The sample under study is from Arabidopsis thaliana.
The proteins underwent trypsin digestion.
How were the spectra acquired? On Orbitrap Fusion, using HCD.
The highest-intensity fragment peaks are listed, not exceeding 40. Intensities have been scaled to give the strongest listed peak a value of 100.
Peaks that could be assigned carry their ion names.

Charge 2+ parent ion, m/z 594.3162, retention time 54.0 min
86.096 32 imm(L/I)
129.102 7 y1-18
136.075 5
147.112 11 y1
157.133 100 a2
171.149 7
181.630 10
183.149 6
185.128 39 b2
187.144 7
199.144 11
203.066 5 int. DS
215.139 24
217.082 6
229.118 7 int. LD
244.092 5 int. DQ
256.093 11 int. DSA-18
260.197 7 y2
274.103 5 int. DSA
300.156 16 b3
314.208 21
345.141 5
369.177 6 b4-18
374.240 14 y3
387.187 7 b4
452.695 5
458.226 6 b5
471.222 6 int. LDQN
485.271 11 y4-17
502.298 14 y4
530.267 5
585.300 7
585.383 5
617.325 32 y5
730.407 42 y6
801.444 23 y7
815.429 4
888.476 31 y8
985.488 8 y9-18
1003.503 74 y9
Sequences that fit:
* ALDSALDQNLK: 0.99
Molecular formula: C50H86N14O19; Calculated monoisotopic mass: 1186.6194 Da; Cleavages seen: 9 of 10; Neutral mass: 1186.618 Da; Order taken from the database: A1-L2